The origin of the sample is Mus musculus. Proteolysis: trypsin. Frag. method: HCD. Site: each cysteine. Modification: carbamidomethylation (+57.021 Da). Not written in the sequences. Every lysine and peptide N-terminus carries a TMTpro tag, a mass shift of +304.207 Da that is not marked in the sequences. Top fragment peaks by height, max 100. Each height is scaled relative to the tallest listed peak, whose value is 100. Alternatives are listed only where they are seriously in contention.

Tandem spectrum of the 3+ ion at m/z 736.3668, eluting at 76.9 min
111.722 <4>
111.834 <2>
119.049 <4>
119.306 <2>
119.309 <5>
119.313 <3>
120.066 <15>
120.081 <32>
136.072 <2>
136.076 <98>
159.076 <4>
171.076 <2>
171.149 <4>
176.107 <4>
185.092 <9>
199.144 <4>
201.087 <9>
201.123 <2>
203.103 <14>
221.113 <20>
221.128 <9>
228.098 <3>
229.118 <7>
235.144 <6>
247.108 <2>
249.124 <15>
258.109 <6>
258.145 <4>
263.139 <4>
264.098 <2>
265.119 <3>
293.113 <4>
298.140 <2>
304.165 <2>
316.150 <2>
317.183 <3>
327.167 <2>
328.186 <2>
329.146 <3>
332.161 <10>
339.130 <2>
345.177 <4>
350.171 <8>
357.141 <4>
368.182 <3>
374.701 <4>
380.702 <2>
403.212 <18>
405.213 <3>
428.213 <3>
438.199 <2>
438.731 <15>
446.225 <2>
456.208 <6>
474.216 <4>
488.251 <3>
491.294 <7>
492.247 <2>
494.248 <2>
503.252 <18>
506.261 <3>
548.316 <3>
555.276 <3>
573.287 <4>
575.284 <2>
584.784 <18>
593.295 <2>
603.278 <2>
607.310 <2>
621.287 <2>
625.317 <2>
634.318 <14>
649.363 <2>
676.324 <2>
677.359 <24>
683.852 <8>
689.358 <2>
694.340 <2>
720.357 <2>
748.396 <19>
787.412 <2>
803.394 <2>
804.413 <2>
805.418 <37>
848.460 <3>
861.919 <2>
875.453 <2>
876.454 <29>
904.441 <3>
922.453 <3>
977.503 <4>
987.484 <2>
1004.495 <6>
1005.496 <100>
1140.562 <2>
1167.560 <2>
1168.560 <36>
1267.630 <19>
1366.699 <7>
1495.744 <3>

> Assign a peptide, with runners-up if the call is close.
WGEAGAEYVVESTGVFTT
Probability: 99%
Other contenders: n/a

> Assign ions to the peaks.
120.066	y1
120.081	imm F
136.076	imm Y
159.076	internal TG
171.149	internal VV-CO
199.144	internal VV
201.087	internal EA
201.123	internal VE-CO
203.103	y2-H2O
221.113	y2
221.128	internal FT-CO
229.118	internal VE
235.144	internal YV-CO
249.124	internal FT
258.109	internal GEA
258.145	internal TGV
263.139	internal YV
265.119	internal EY-CO
293.113	internal EY
298.140	internal VES-H2O
304.165	internal GVF
316.150	internal VES
328.186	internal VVE
329.146	internal EAGA
345.177	internal STGV
350.171	y3-H2O
368.182	y3
405.213	internal TGVF
491.294	b1
506.261	y5-H2O
548.316	b2
607.310	y6-H2O
625.317	y6
649.363	a3
677.359	b3
694.340	y7-H2O
748.396	b4
787.412	b5-H2O
805.418	b5
848.460	a6
876.454	b6
922.453	y9-H2O
977.503	a7
987.484	b7-H2O
1005.496	b7
1140.562	a8
1168.560	b8
1267.630	b9
1366.699	b10
1495.744	b11

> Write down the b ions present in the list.
b1, b2, b3, b4, b5, b6, b7, b8, b9, b10 and b11.

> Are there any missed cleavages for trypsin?
There are none.